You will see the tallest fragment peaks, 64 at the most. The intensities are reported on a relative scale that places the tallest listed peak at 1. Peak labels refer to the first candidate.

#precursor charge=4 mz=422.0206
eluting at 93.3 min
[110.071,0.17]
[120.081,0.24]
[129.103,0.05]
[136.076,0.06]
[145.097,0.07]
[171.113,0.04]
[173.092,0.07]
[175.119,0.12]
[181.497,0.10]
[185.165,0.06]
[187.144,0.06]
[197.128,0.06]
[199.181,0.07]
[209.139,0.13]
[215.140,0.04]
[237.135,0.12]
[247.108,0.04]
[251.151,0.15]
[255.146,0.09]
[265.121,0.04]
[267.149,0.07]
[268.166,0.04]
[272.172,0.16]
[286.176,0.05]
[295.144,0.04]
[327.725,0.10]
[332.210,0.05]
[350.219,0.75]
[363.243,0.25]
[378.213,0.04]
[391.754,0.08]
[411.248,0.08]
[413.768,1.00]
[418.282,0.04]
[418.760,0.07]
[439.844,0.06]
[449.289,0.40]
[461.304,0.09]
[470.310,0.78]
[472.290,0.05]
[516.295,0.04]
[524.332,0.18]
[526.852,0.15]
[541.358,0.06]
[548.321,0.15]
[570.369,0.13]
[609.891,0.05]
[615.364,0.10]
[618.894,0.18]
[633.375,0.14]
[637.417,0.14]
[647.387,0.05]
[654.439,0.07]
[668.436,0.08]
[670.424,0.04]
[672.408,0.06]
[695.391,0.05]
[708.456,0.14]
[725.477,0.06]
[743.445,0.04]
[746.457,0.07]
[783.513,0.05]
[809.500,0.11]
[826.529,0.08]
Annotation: 175.119 = y1, 272.172 = y2, 541.358 = y4, 654.439 = y5, 327.725 = y5^2, 725.477 = y6, 363.243 = y6^2, 826.529 = y7, 413.768 = y7^2, 470.310 = y8^2, 526.852 = y9^2, 570.369 = y10^2, 618.894 = y11^2, 668.436 = y12^2, 350.219 = b3, 449.289 = b4, 633.375 = b6, 746.457 = b7, 255.146 = y2-17, 411.248 = y3-17, 524.332 = y4-17, 637.417 = y5-17, 708.456 = y6-17, 809.500 = y7-17, 461.304 = y8-18^2, 609.891 = y11-18^2, 332.210 = b3-18, 615.364 = b6-18, 185.165 = a2, 145.097 = internal TA-28, 173.092 = internal TA, 187.144 = internal LT-28, 197.128 = internal VP, 209.139 = internal HV-28, 215.140 = internal LT, 237.135 = internal HV, 251.151 = internal LH, 268.166 = internal LTA-18, 286.176 = internal LTA, 110.071 = Imm-H
ID: VLHVPSLLTALLRPR
Certainty: high, 99%
Mods: none | Formula: C78H137N23O18 | Mass error: +1.2 ppm | Share of listed intensity explained: 81% | Bond coverage: 11 of 14 | Source protein: G-patch domain-containing protein (TGME49_233080, A0A125YSI1) | Protein positions: 771-785 | Observed mass: 1684.053 Da

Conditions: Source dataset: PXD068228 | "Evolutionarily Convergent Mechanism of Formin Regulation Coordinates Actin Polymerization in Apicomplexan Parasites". Species of origin: Toxoplasma gondii ME49. Experimental condition: strain: ME49; extract: in-gel tryptic digest. For digestion, trypsin was used. MS/MS acquired on Orbitrap Eclipse.